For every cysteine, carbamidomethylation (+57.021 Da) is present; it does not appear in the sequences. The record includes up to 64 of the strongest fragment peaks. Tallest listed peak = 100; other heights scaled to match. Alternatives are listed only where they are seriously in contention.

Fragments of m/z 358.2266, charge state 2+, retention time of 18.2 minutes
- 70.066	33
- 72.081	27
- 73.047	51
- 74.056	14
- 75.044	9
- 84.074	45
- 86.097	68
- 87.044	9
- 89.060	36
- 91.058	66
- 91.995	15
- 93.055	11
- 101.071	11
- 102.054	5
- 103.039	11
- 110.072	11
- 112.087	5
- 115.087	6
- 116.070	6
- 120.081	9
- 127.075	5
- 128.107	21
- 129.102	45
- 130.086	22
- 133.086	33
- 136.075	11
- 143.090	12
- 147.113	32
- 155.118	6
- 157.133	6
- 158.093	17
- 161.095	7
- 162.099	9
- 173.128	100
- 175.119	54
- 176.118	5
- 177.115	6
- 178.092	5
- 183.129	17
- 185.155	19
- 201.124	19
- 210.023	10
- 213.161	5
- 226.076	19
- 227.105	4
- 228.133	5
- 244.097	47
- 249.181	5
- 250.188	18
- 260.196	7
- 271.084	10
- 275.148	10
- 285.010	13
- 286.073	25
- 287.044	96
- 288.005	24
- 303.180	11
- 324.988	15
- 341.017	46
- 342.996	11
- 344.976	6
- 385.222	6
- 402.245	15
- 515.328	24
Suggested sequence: TVLVGAR
ID confidence: 95%
Error: -0.2 ppm; Share of listed intensity explained: 26%; Backbone bonds with an ion: 4 of 6; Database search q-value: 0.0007; Protein: BTB/POZ domain-containing protein 17 (Btbd17, Q9DB72); Residues: 412-418; Precursor neutral mass: 714.439 Da; Order taken from the database: T1-V2, G5-A6
Matched peaks: a2 at 173.128; Imm-L/I at 86.097; y1 at 175.119; Imm-V at 72.081; y5 at 515.328; b2 at 201.124; y1-NH3 at 158.093; y4 at 402.245; y3 at 303.180; y4-NH3 at 385.222; Imm-R-NH3 at 112.087; internal VGA at 228.133

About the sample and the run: Species: Mus musculus. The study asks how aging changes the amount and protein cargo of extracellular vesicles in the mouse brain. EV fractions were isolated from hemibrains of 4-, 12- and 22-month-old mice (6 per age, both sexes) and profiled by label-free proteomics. The sample: strain: C57BL/6J; material: brain extracellular vesicles. Proteins were digested with trypsin. For these measurements the instrument was Q Exactive HF.